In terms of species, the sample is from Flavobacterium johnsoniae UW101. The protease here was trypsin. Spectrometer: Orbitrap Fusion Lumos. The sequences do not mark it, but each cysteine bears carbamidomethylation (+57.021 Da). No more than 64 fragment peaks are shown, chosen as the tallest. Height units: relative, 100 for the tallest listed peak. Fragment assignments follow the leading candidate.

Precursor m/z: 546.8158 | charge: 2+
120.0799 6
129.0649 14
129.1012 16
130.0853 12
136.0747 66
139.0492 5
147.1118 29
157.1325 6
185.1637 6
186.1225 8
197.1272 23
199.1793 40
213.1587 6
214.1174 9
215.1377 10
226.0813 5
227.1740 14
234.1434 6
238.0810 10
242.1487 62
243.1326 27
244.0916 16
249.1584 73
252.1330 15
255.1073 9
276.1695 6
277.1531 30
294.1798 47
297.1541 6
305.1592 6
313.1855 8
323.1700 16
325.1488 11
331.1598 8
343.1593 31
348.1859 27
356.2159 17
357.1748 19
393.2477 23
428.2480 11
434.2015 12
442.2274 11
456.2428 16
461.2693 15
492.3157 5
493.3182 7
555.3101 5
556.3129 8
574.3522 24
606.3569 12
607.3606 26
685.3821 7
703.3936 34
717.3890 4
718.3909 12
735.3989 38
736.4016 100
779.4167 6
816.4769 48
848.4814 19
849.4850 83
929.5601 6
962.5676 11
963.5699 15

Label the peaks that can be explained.
y1-H2O 129.10
y1-NH3 130.09
imm. Y 136.07
y1 147.11
y2 234.14
a2 249.16
b2 277.15
y3-NH3 331.16
y3 348.19
int(LIE) 356.22
int(LINS) 428.25
y4 461.27
y5 574.35
y6-H2O 685.38
y6 703.39
y7 816.48
y8 929.56

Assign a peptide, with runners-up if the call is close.
- YLIELINSK 99%
Likely interfering peptide: GALLENVVFK, charge 2, m/z 545.32; its peaks: b2 129.06, b3 242.15, y2 294.18, y3 393.25, y4 492.32, y5 606.36, y6 735.40, y7 848.48